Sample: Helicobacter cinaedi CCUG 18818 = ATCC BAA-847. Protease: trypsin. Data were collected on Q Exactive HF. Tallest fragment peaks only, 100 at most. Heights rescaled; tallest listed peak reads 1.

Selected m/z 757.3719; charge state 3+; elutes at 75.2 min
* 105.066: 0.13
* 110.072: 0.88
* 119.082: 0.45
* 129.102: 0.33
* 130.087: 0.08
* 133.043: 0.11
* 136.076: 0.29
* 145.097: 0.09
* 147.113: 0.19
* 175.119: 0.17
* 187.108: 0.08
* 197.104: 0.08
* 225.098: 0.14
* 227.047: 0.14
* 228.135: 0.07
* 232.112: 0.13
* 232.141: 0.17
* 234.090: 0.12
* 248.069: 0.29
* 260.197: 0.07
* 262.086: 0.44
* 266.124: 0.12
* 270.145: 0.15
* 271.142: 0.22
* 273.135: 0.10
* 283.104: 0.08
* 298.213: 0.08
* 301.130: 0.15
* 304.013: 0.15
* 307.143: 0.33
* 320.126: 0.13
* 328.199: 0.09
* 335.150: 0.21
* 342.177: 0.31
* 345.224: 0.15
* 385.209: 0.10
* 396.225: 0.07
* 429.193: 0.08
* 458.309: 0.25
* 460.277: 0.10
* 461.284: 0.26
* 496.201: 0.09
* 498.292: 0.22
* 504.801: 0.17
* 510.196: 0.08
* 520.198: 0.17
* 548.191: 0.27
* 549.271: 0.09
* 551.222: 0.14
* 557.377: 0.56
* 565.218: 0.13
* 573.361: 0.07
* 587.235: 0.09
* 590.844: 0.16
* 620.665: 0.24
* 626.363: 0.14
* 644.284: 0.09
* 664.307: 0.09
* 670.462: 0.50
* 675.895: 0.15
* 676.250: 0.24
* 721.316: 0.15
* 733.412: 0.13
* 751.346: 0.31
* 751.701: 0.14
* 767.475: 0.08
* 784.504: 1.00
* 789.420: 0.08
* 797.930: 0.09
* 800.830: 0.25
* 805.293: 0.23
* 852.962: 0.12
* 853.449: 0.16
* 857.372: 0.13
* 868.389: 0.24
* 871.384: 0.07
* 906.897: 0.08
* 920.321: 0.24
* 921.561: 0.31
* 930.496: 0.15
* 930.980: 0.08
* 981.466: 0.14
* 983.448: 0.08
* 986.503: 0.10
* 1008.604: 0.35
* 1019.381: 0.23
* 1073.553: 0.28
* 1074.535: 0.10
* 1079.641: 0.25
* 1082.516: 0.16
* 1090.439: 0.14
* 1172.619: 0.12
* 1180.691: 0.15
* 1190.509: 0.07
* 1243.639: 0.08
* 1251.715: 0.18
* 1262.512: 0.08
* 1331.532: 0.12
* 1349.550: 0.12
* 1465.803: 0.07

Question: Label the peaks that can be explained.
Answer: 110.07 -> immonium H | 133.04 -> immonium C(cam) | 136.08 -> immonium Y | 175.12 -> y1 | 197.10 -> internal SH-CO | 225.10 -> internal SH | 228.14 -> internal NI | 232.14 -> y2 | 248.07 -> b2 | 266.12 -> internal HQ | 273.14 -> internal YH-CO | 301.13 -> internal YH | 328.20 -> y3-NH3 | 345.22 -> y3 | 458.31 -> y4 | 461.28 -> y8^2 | 504.80 -> y9^2 | 510.20 -> b8^2 | 520.20 -> a4 | 548.19 -> b4 | 557.38 -> y5 | 587.24 -> b10-H2O^2 | 590.84 -> y11^2 | 620.67 -> y17^3 | 626.36 -> y12^2 | 670.46 -> y6 | 675.90 -> y13^2 | 676.25 -> b5 | 733.41 -> y14^2 | 751.70 -> precursor-NH3^3 | 767.48 -> y7-NH3 | 784.50 -> y7 | 789.42 -> y15-NH3^2 | 797.93 -> y15^2 | 800.83 -> b14^2 | 805.29 -> b6 | 852.96 -> y16-H2O^2 | 853.45 -> y16-NH3^2 | 857.37 -> b15^2 | 906.90 -> b16^2 | 920.32 -> b7 | 921.56 -> y8 | 930.50 -> y17^2 | 1008.60 -> y9 | 1019.38 -> b8 | 1079.64 -> y10 | 1090.44 -> b9 | 1180.69 -> y11 | 1251.72 -> y12 | 1262.51 -> b11 | 1331.53 -> b12-H2O | 1349.55 -> b12 | 1465.80 -> y14

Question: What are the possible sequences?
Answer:
1) SC[+57.0215]YHQEN[+0.9840]VATASHNIVILGR	99%